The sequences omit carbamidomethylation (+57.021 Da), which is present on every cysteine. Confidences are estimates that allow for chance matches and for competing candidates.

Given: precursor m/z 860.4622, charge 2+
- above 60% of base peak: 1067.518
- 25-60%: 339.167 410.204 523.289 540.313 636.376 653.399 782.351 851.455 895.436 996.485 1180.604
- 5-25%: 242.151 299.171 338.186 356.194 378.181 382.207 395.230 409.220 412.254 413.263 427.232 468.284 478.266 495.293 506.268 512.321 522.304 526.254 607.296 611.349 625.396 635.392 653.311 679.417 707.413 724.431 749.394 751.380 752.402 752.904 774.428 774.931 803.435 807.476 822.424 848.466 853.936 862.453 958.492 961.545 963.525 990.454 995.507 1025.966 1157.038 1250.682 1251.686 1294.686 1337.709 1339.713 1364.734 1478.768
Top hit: QLNALIATIEQFCAK, probability 0.99
Modifications: only the fixed ones; Theoretical neutral mass: 1718.9025 Da; Precursor mass error: +4.2 ppm; Bond coverage: 10 of 14
Peak labels:
  1067.518 y9
  851.455 precursor-18^2
  1180.604 y10
  996.485 y8
  410.204 b4-17
  540.313 b5
  782.351 y6
  653.399 b6
  523.289 b5-17
  339.167 b3-17
  636.376 b6-17
  895.436 y7
  653.311 y5
  427.232 b4
  512.321 a5
  707.413 b7-17
  356.194 b3
  522.304 b5-18
  378.181 y3
  1478.768 y13
  807.476 b8-18
  338.186 b3-18
  299.171 internal LNA
  409.220 b4-18
  242.151 b2
  1364.734 y12
  724.431 b7
  635.392 b6-18
  412.254 internal LNAL

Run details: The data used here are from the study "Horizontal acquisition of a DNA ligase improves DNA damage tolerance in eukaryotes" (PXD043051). Species of origin: Adineta vaga. The sample: material: whole animal soluble protein extract. The digestion used trypsin. Instrument used: timsTOF Pro.